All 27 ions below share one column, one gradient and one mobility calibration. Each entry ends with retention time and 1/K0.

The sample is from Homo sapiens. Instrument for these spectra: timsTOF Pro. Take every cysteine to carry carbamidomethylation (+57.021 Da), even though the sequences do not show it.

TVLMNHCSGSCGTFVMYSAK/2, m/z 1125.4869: 50.5 min, 1/K0 1.247
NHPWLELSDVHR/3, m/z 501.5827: 45.3 min, 1/K0 0.812
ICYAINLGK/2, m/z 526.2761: 49.7 min, 1/K0 0.867
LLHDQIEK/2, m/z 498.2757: 20.8 min, 1/K0 0.847
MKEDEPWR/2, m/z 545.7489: 26.1 min, 1/K0 0.860
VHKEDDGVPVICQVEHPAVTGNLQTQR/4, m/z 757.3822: 50.2 min, 1/K0 0.994
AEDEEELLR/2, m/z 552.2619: 37.5 min, 1/K0 0.868
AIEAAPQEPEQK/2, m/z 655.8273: 26.5 min, 1/K0 0.927
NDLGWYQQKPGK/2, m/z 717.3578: 33.7 min, 1/K0 0.991
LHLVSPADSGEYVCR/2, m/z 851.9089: 46.9 min, 1/K0 1.070
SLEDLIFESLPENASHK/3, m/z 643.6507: 86.2 min, 1/K0 0.913
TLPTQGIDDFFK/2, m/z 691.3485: 75.2 min, 1/K0 0.967
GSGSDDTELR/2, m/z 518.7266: 14.6 min, 1/K0 0.837
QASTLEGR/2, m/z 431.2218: 6.6 min, 1/K0 0.767
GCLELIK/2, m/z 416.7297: 41.8 min, 1/K0 0.790
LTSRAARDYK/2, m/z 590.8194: 67.6 min, 1/K0 0.907
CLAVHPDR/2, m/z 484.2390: 17.2 min, 1/K0 0.825
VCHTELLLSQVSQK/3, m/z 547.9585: 44.8 min, 1/K0 0.851
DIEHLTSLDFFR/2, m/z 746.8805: 81.7 min, 1/K0 1.007
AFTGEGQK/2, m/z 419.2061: 5.0 min, 1/K0 0.760
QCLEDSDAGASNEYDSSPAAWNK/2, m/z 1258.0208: 48.7 min, 1/K0 1.268
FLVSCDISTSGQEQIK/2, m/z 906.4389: 55.8 min, 1/K0 1.109
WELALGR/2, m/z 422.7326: 55.4 min, 1/K0 0.790
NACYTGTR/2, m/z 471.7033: 5.2 min, 1/K0 0.808
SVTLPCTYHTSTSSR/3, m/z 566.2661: 33.5 min, 1/K0 0.792
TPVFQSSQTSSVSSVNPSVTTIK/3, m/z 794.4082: 57.5 min, 1/K0 1.039
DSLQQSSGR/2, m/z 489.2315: 7.1 min, 1/K0 0.797